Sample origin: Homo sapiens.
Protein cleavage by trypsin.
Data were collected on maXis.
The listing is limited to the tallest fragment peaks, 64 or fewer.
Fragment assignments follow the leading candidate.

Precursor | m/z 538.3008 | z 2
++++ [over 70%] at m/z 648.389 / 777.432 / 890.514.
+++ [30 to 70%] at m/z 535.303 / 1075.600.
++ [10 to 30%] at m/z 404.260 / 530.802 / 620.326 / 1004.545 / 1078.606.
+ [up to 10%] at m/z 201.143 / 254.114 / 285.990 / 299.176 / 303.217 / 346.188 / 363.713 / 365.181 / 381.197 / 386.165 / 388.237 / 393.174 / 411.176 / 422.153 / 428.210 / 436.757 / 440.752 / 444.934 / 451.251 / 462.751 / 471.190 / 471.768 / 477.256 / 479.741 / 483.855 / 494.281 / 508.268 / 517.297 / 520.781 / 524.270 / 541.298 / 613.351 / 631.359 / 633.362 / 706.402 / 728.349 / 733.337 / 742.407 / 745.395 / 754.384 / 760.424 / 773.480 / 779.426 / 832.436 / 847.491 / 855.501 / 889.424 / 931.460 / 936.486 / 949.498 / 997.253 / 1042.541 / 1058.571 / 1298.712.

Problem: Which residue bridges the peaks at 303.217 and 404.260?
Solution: A gap of 101.043 fits threonine (T), residue mass 101.048.

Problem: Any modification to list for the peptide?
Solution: The answer is no.

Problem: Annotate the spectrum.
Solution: 303.217 (y2 +KR) | 404.260 (y3 +T) | 535.303 (y4 +M) | 648.389 (y5 +I) | 777.432 (y6 +E) | 890.514 (y7 +L) | 1004.545 (y8 +N) | 299.176 (b3 +ANL) | 428.210 (b4 +E) | 541.298 (b5 +I) | 451.251 (b8(2+) +MTK) | 517.297 (y4-18) | 631.359 (y5-17) | 436.757 (y7-18(2+)) | 524.270 (b5-17) | 1075.600 (precursor)

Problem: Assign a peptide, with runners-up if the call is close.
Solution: ANLEIMTKR
ID confidence: 99%